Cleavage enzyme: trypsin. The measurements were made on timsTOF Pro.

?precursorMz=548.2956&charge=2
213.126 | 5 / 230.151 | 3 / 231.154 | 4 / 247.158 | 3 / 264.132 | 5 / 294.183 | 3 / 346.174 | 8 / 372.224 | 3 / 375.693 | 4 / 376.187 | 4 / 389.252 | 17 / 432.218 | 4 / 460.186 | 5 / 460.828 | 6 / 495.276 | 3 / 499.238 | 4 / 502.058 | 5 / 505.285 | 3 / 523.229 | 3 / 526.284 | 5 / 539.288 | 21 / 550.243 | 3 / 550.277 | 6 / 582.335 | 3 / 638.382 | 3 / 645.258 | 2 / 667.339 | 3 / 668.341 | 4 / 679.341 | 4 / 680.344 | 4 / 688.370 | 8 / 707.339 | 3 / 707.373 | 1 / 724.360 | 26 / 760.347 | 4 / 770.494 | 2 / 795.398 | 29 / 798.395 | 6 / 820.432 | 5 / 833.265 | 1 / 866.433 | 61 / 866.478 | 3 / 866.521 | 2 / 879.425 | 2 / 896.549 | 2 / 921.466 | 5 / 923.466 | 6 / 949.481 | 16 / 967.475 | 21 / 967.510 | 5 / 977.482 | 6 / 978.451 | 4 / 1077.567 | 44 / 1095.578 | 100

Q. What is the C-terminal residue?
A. Arginine (R).

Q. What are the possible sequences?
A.
1. KTAAGYDLTR, probability 0.99

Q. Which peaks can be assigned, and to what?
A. 213.126 is b(2)-17; 230.151 is b(2); 372.224 is b(4); 389.252 is y(3); 539.288 is p-18(2+); 667.339 is y(5); 679.341 is a(7); 707.339 is b(7); 724.360 is y(6); 795.398 is y(7); 820.432 is b(8); 866.433 is y(8); 921.466 is b(9); 949.481 is y(9)-18; 967.475 is y(9); 1095.578 is p

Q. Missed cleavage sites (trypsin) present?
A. 1, on the C-terminal side of K1.

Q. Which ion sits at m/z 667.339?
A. m/z 667.339 is assigned as y(5), that is, the last 5 residues (YDLTR), charge 1+.

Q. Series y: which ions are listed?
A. y3, y5, y6, y7, y8 and y9.

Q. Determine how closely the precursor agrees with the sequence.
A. The calculated m/z equals 548.2933; accordingly, the error equals +4.2 ppm.